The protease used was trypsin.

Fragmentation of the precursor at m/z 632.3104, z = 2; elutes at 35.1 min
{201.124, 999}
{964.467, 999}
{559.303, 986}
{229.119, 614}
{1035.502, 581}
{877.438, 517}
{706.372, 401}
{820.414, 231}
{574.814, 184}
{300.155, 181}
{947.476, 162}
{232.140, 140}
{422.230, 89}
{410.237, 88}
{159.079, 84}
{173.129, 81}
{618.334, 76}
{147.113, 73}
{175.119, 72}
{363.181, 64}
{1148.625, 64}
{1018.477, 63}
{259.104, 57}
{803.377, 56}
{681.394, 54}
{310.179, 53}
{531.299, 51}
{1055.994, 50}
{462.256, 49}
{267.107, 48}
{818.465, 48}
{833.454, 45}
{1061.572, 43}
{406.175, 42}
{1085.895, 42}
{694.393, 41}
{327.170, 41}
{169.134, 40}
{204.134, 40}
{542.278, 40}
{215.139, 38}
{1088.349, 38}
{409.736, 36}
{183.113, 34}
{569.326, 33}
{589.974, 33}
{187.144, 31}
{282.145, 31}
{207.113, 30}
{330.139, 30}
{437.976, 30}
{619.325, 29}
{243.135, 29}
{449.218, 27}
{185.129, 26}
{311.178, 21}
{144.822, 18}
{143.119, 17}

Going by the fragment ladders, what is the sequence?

At charge 2+, a precursor m/z of 632.3104 gives a neutral mass of 1262.606 Da.

y ladder, read from the C-terminal end, beginning with water plus a proton (19.018):
y1 175.119: +156.101 = R
y2 232.140: +57.021 = G
y3 363.181: +131.041 = M
y5 559.303: +196.122 = a gap that may be P + V (this step gives no order)
y6 706.372: +147.069 = F
y7 820.414: +114.042 = N
y8 877.438: +57.024 = G
y9 964.467: +87.029 = S
y10 1035.502: +71.035 = A
Delta mass, final y ion to intact peptide (MH+): 228.11 = a gap that may be D + L/I, or E + V, or M + P (this step gives no order)

b ladder, read from the N-terminal end, beginning with a proton (1.007):
b2 229.119: +228.112 = a gap that may be D + L/I, or E + V, or M + P (this step gives no order)
b3 300.155: +71.036 = A

Putting the steps together: [gap 228.112]ASGNF[gap 196.122]MGR. This is not a full sequence.

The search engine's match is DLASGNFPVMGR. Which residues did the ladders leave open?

228.112: DL, 228.111 by calculation
196.122: PV, 196.121 by calculation
Its calculated mass is 1262.608 Da, and the precursor gives 1262.606.

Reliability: 0.99
Peak annotations:
201.124 a2
964.467 y9
559.303 y5
229.119 b2
1035.502 y10
877.438 y8
706.372 y6
820.414 y7
300.155 b3
232.140 y2
175.119 y1
363.181 y3
1018.477 y10-NH3
259.104 int SGN
406.175 int SGNF
542.278 y5-NH3
282.145 b3-H2O
330.139 int ASGN
185.129 int LA